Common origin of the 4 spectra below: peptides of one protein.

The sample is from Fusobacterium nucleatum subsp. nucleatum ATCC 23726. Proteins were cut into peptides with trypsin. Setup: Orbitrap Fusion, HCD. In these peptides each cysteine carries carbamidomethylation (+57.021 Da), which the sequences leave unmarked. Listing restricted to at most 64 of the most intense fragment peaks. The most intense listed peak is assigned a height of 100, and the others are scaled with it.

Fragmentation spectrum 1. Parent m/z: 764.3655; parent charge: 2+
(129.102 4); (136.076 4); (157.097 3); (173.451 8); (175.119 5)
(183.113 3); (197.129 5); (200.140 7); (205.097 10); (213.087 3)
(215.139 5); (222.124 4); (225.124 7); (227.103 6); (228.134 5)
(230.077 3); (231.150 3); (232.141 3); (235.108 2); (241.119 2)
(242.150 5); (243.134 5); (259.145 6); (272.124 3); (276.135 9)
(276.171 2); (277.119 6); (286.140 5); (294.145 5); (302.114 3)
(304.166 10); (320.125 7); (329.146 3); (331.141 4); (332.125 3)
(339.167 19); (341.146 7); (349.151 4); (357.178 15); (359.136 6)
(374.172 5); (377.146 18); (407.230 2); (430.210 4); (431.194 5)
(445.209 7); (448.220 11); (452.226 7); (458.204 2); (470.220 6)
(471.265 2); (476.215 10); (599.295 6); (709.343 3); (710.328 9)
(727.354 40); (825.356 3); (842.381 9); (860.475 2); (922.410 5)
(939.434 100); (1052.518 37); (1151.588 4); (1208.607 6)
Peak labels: [(175.119, "y1 +R"), (232.141, "y2 +G"), (452.226, "y4 +GY"), (599.295, "y5 +F"), (727.354, "y6 +Q"), (842.381, "y7 +D"), (939.434, "y8 +P"), (470.220, "y8^2"), (1052.518, "y9 +L"), (1151.588, "y10 +V"), (1208.607, "y11 +G"), (320.125, "b3 +GDF"), (377.146, "b4 +G"), (476.215, "b5 +V"), (710.328, "y6-17"), (825.356, "y7-17"), (922.410, "y8-17"), (302.114, "b3-18"), (359.136, "b4-18"), (458.204, "b5-18"), (349.151, "a4"), (448.220, "a5"), (129.102, "int(GV-28)"), (157.097, "int(GV)"), (205.097, "int(FG)"), (213.087, "int(PD)"), (276.135, "int(QF)"), (304.166, "int(FGV)"), (341.146, "int(PDQ)"), (136.076, "imm. Y")]
Peptide candidates:
- GDFGVLPDQFGYGR - very strong

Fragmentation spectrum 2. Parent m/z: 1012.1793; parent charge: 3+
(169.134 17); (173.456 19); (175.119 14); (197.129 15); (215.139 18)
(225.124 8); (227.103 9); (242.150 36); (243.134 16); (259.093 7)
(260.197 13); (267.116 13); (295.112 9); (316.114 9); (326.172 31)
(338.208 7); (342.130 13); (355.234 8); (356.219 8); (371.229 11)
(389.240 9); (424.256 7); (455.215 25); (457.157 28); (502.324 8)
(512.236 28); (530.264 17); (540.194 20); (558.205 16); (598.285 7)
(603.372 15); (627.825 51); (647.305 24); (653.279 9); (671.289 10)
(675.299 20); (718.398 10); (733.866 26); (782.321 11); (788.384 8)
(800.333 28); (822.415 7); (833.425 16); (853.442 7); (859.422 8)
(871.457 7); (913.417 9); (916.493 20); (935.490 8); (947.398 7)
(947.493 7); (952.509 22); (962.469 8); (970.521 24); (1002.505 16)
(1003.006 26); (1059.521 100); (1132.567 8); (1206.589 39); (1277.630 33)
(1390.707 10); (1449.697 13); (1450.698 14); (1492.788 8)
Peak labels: [(260.197, "y2 +IK"), (389.240, "y3 +E"), (502.324, "y4 +I"), (603.372, "y5 +T"), (718.398, "y6 +D"), (833.425, "y7 +D"), (962.469, "y8 +E"), (1059.521, "y9 +P"), (530.264, "y9^2"), (1206.589, "y10 +F"), (1277.630, "y11 +A"), (1390.707, "y12 +I"), (242.150, "b2 +LQ"), (355.234, "b3 +I"), (871.457, "b8"), (970.521, "b9 +V"), (371.229, "y3-18"), (225.124, "b2-17"), (338.208, "b3-17"), (424.256, "b4-18"), (853.442, "b8-18"), (952.509, "b9-18"), (316.114, "int(EEG)"), (326.172, "int(PVE)"), (342.130, "int(PED)"), (356.219, "int(IEI)"), (455.215, "int(PVEE)"), (457.157, "int(PEDD)"), (512.236, "int(PVEEG)"), (558.205, "int(PEDDT)"), (671.289, "int(PEDDTI)"), (675.299, "int(PVEEGY)")]
Peptide candidates:
- LQISLDNSVPVEEGYIAFPEDDTIEIK - very strong

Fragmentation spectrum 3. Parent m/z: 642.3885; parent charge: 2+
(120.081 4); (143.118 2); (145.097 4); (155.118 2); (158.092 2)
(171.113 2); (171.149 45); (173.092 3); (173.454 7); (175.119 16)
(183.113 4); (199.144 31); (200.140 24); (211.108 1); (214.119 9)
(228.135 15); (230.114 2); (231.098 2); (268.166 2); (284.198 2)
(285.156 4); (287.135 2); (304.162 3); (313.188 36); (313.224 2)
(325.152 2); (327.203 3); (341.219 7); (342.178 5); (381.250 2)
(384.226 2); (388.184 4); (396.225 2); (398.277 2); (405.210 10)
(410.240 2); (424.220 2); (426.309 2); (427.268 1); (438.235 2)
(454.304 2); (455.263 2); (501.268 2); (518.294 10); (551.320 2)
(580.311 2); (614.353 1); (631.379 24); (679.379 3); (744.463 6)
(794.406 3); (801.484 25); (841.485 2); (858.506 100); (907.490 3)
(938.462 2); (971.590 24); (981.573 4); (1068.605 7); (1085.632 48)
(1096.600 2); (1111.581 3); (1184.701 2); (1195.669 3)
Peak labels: [(175.119, "y1 +R"), (304.162, "y2 +E"), (405.210, "y3 +T"), (518.294, "y4 +I"), (631.379, "y5 +L"), (744.463, "y6 +I"), (801.484, "y7 +G"), (858.506, "y8 +G"), (971.590, "y9 +L"), (1085.632, "y10 +N"), (1184.701, "y11 +V"), (199.144, "b2 +VV"), (313.188, "b3 +N"), (158.092, "y1-17"), (287.135, "y2-17"), (388.184, "y3-17"), (501.268, "y4-17"), (614.353, "y5-17"), (841.485, "y8-17"), (1068.605, "y10-17"), (171.149, "a2"), (143.118, "int(LG-28)"), (171.113, "int(LG)"), (200.140, "int(NL-28)"), (214.119, "int(VN)"), (228.135, "int(NL)"), (231.098, "int(TE)"), (284.198, "int(GIL)"), (285.156, "int(NLG)"), (327.203, "int(VNL)"), (341.219, "int(LGGI)"), (342.178, "int(NLGG)"), (384.226, "int(VNLG)")]
Peptide candidates:
- VVNLGGILITER - very strong

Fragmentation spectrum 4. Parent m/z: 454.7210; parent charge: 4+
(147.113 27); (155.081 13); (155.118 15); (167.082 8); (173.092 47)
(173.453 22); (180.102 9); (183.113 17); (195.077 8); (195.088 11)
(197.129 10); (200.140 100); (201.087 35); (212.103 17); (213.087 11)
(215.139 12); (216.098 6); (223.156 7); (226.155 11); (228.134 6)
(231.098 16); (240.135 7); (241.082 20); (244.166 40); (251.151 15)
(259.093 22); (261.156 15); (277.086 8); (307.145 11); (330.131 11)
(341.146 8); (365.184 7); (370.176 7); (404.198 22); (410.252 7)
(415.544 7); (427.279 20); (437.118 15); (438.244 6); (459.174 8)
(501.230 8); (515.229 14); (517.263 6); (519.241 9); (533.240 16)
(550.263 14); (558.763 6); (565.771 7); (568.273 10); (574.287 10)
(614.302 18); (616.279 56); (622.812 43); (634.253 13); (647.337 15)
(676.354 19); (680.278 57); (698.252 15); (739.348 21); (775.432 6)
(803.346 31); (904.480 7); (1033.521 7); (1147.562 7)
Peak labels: [(147.113, "y1 +K"), (261.156, "y2 +N"), (519.241, "y4 +EE"), (647.337, "y5 +K"), (775.432, "y6 +K"), (904.480, "y7 +E"), (1033.521, "y8 +E"), (517.263, "y8^2"), (1147.562, "y9 +N"), (574.287, "y9^2"), (622.812, "y10^2 +P"), (415.544, "y10^3"), (201.087, "b2 +AE"), (330.131, "b3 +E"), (459.174, "b4 +E"), (501.230, "y4-18"), (565.771, "y9-17^2"), (614.302, "y10-17^2"), (173.092, "a2"), (341.146, "int(PNE)")]
Peptide candidates:
- AEEEIPNEEKKEENK - very strong

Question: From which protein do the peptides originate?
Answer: Uncharacterized protein (HMPREF0397_0245, D5RAL0).

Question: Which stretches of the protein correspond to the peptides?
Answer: GDFGVLPDQFGYGR (73-86), VVNLGGILITER (88-99), LQISLDNSVPVEEGYIAFPEDDTIEIK (172-198), AEEEIPNEEKKEENK (222-236).

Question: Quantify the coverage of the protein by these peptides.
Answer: The peptides cover 68 of the 236 residues, i.e. 29%.